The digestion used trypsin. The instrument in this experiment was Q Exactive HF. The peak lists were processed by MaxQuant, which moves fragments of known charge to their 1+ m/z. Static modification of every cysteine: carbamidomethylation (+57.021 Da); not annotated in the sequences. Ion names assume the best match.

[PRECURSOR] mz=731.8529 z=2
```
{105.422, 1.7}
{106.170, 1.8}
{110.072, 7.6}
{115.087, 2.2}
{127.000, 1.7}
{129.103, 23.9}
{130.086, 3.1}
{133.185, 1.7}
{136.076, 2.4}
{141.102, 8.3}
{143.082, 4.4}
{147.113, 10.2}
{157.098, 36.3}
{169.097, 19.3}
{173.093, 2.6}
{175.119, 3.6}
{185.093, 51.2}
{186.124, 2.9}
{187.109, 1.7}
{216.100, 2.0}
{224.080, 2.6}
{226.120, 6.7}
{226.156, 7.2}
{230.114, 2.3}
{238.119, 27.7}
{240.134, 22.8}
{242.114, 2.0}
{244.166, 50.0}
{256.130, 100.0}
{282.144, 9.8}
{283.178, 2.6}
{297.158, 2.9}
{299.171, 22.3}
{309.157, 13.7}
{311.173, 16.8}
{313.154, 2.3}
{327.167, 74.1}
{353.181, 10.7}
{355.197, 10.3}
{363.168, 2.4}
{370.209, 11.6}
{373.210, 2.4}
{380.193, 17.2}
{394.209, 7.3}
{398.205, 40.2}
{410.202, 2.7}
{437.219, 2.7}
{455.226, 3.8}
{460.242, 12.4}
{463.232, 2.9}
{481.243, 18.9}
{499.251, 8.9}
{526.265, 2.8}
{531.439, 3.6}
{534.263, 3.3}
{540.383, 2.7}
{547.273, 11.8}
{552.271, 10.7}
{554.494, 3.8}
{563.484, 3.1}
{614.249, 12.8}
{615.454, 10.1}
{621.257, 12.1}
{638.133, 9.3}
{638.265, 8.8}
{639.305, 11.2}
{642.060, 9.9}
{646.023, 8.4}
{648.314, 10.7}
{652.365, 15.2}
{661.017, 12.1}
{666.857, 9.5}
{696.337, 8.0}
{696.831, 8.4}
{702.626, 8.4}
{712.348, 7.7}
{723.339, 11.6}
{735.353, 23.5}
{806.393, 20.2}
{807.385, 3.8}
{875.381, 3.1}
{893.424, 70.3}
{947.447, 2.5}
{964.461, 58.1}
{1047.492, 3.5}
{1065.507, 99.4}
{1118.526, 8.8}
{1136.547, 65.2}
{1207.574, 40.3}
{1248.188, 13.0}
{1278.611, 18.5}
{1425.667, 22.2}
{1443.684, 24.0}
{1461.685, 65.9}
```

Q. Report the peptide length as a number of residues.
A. Peptide length = 16 residues.

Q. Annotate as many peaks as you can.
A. y(1) +K 147.11 | y(2) +P 244.17 | y(3) +E 373.21 | y(4) +S 460.24 | y(5) +S 547.27 | y(7) +ST 735.35 | y(8) +A 806.39 | y(9) +S 893.42 | y(10) +A 964.46 | y(11) +T 1065.51 | y(12) +A 1136.55 | y(13) +A 1207.57 | y(14) +A 1278.61 | b(2) +SP 185.09 | b(3) +A 256.13 | b(4) +A 327.17 | b(5) +A 398.21 | b(6) +T 499.25 | y(1)-H2O 129.10 | y(1)-NH3 130.09 | y(2)-H2O 226.16 | y(3)-H2O 355.20 | y(11)-H2O 1047.49 | y(12)-H2O 1118.53 | b(3)-H2O 238.12 | b(4)-H2O 309.16 | b(5)-H2O 380.19 | b(6)-H2O 481.24 | b(8)-H2O 639.31 | a(2) 157.10 | a(4) 299.17 | a(5) 370.21 | precursor-NH3^2+ 723.34 | AA-CO internal 115.09 | PA-CO internal 141.10 | AA internal 143.08 | PA internal 169.10 | AT internal 173.09 | ASA internal 230.11 | PAA internal 240.13 | PAAA internal 311.17

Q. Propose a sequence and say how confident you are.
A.
1. SPAAATASASTSSEPK [0.99]

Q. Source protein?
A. Serine/threonine-protein phosphatase 2A activator (SMACR_03446, A0A8S8ZVF7), residues 88 to 103.

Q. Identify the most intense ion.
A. The peak at m/z 256.130 comes from b(3), that is, the first 3 residues (SPA), charge 1+.

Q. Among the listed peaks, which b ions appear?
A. b2, b3, b4, b5 and b6.

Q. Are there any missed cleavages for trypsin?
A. No.